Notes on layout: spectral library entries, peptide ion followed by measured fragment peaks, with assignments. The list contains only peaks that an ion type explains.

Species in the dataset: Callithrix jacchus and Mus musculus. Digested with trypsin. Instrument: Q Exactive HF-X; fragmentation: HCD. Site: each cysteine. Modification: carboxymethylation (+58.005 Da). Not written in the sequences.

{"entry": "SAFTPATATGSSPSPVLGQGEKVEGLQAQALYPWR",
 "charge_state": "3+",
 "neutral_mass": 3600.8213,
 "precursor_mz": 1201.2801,
 "mz": [2030.030, 1844.960, 1598.304, 1589.789, 1530.807, 1514.258, 1463.734, 1431.737, 1428.250, 1377.717, 1305.686, 1302.698, 1262.175, 1132.592, 1015.516, 1004.525, 933.497, 805.434, 734.395, 729.354, 658.318, 621.313, 557.274, 458.249, 442.230, 407.191, 389.179, 341.181, 306.144, 270.145, 261.123, 252.134, 249.123],
 "ab": [0.227, 0.178, 0.747, 0.190, 0.286, 0.284, 0.329, 0.482, 0.478, 0.539, 0.293, 0.483, 0.542, 0.288, 0.166, 0.263, 0.222, 0.240, 0.158, 0.260, 0.165, 0.532, 0.182, 1.000, 0.186, 0.811, 0.255, 0.208, 0.765, 0.319, 0.194, 0.240, 0.481],
 "ann": ["y18", "y16", "y31^2", "y31-NH3^2", "y13", "y29^2", "y28^2", "y12", "y27^2", "y26^2", "y24^2", "y11", "y23^2", "y9", "y18^2", "y8", "y7", "y6", "y5", "b8-H2O", "b7-H2O", "y4", "b6-H2O", "y3", "int PATAT", "b4", "b4-H2O", "int PATA", "b3", "int TPA", "int YP", "int TPA-H2O", "int FT"]}
Confidence: confident

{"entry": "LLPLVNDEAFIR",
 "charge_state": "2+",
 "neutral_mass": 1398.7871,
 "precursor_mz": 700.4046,
 "mz": [1173.614, 1076.571, 963.487, 864.421, 635.355, 587.314, 199.180, 175.119, 120.081, 102.055],
 "ab": [0.683, 0.356, 0.826, 0.755, 0.257, 0.373, 0.576, 0.400, 1.000, 0.262],
 "ann": ["y10", "y9", "y8", "y7", "y5", "y10^2", "a2", "y1", "Imm-F", "Imm-E"]}
Confidence: confident

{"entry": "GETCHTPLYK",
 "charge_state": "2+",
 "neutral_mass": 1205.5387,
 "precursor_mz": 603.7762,
 "mz": [897.371, 687.238, 621.360, 520.313, 310.175, 288.117, 270.107, 187.071, 159.077, 147.113, 136.076, 130.086, 129.102, 110.071, 102.055, 86.097, 84.081, 84.045],
 "ab": [0.148, 0.216, 0.127, 0.343, 0.408, 0.143, 0.107, 0.356, 0.229, 0.973, 0.498, 0.475, 1.000, 0.321, 0.296, 0.740, 0.741, 0.206],
 "ann": ["b8", "b6", "y5", "y4", "y2", "b3", "b3-H2O", "b2", "a2", "y1", "Imm-Y", "y1-NH3", "y1-H2O", "Imm-H", "Imm-E", "Imm-L/I", "Imm-K-NH3", "Imm-E-H2O"]}
Confidence: confident

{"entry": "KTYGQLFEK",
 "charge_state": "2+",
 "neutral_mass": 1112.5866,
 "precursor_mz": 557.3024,
 "mz": [985.495, 884.443, 721.377, 258.143, 147.112, 136.075, 130.086, 129.102, 120.081, 102.055, 101.107, 101.071, 86.097, 84.081, 84.045],
 "ab": [0.094, 0.083, 0.065, 0.099, 0.285, 0.283, 0.188, 1.000, 0.165, 0.197, 0.069, 0.185, 0.823, 0.875, 0.197],
 "ann": ["y8", "y7", "y6", "y2-H2O", "y1", "Imm-Y", "y1-NH3", "y1-H2O", "Imm-F", "Imm-E", "a1", "Imm-Q", "Imm-L/I", "Imm-K-NH3", "Imm-E-H2O"]}
Confidence: confident

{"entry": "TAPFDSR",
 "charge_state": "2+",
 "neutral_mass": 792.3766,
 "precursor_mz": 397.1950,
 "mz": [524.247, 377.179, 262.150, 175.119, 173.092, 145.097, 120.081, 74.061, 70.066],
 "ab": [0.103, 0.105, 0.386, 0.278, 0.156, 0.412, 0.735, 0.117, 1.000],
 "ann": ["y4", "y3", "y2", "y1", "b2", "a2", "Imm-F", "a1", "Imm-P"]}
Confidence: confident